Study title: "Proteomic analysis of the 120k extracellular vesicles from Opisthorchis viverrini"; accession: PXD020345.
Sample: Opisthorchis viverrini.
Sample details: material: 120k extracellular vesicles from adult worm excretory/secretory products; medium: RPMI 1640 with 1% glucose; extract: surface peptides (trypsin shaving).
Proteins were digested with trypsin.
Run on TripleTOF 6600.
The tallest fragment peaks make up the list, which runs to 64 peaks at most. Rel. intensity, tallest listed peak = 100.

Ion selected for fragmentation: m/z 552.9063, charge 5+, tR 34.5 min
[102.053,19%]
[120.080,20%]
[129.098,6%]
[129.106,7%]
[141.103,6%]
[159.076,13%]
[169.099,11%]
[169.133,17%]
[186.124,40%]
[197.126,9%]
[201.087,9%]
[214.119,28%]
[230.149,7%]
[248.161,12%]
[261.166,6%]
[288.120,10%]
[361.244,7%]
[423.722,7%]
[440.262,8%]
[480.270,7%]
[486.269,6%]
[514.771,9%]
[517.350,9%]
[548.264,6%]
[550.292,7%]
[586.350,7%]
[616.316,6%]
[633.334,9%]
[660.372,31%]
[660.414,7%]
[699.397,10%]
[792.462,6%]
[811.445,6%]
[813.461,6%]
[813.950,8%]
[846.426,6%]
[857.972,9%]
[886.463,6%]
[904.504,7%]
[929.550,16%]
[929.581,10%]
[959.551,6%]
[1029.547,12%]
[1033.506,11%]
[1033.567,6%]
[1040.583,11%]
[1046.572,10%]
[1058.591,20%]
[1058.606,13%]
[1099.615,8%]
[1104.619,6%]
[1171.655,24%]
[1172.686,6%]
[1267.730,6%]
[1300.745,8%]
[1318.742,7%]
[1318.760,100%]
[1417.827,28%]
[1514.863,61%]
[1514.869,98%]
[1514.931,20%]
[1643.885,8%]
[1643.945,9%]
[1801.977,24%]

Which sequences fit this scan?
{"NVTKQQFLSAEPVFIEHFKGVLTK": "secure"}

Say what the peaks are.
ion	m/z
y2+ +TK	248.161
y3+ +L	361.244
y8+	929.550
y9+ +E	1058.606
y10++ +I	586.350
y11+ +F	1318.760
y11+++	440.262
y12+ +V	1417.827
y13+ +P	1514.869
y14+ +E	1643.945
y15++ +A	857.972
y16+ +S	1801.977
b2+ +NV	214.119
b7++	423.722
b8++ +L	480.270
b9+ +S	1046.572
y2-H2O+	230.149
y9-H2O+	1040.583
y11-H2O+	1300.745
y14-H2O++	813.461
y14-NH3++	813.950
b9-NH3+	1029.547
b9-H2O++	514.771
b10-H2O++	550.292
a2+	186.124
int SA	159.076
int AE	201.087
int SAE	288.120
int TKQQ	486.269
imm. F	120.080

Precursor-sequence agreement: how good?
The calculated m/z is 552.9075, so the error is -2.1 ppm.

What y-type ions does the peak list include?
y2, y3, y8, y9, y10, y11, y12, y13, y14, y15 and y16.